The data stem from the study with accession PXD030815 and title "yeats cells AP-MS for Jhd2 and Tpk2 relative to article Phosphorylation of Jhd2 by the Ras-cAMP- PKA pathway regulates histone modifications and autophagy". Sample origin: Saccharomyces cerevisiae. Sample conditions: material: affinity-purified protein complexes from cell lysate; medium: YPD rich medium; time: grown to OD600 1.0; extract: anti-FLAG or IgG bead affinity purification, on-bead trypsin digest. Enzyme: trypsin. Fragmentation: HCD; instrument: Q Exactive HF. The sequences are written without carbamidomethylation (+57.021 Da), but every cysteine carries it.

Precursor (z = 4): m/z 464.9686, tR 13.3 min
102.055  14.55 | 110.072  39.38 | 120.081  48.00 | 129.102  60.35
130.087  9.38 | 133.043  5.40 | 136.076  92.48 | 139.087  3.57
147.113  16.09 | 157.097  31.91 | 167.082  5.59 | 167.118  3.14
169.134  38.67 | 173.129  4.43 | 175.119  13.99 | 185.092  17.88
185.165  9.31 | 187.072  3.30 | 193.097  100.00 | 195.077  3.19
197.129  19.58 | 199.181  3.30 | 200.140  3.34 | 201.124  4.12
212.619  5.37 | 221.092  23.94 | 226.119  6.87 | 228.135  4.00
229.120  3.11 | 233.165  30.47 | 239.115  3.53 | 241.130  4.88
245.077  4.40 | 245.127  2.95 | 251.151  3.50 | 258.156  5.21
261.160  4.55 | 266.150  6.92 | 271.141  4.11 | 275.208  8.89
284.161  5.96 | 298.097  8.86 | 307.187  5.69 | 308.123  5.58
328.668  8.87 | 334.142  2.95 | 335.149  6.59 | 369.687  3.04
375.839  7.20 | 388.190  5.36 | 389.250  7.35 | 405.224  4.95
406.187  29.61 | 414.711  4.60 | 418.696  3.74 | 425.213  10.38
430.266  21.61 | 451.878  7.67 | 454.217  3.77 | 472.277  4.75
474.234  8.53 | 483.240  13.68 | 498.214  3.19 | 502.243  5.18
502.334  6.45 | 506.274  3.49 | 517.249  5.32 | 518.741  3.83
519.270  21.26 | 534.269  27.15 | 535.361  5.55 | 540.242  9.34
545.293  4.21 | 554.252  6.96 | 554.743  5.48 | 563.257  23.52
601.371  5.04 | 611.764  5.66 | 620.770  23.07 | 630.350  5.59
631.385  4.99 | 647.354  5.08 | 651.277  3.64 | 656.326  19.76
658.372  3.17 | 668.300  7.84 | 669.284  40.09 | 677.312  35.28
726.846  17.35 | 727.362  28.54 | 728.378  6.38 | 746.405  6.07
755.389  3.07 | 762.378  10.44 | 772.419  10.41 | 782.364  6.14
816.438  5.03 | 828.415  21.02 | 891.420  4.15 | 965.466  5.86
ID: GYSPVLDCHTAHIACR (confidence 0.99)
Formula: C78H121N25O24S2; Precursor mass error: -0.3 ppm; Explained intensity: 60%; Bond coverage: 14 of 15; Protein match: Elongation factor 1-alpha (TEF1, P02994); Protein positions: 354-369; Termini: one end was not made by the enzyme
Assignments:
175.12 → y1
335.15 → y2
406.19 → y3
519.27 → y4
656.33 → y5
328.67 → y5++
727.36 → y6
828.42 → y7
414.71 → y7++
965.47 → y8
483.24 → y8++
563.26 → y9++
375.84 → y9+++
620.77 → y10++
677.31 → y11++
451.88 → y11+++
726.85 → y12++
517.25 → y13+++
388.19 → y13++++
221.09 → b2
308.12 → b3
502.24 → y4-NH3
474.23 → y8-H2O++
554.25 → y9-H2O++
554.74 → y9-NH3++
611.76 → y10-H2O++
668.30 → y11-H2O++
891.42 → y15-H2O++
193.10 → a2
157.10 → internal SP-CO
167.08 → internal SP-H2O
169.13 → internal PV-CO
185.09 → internal SP
197.13 → internal PV
201.12 → internal LD-CO
229.12 → internal LD
239.12 → internal HT
251.15 → internal HI
266.15 → internal SPV-H2O
284.16 → internal SPV
298.10 → internal CH
110.07 → immonium H
133.04 → immonium C(cam)
136.08 → immonium Y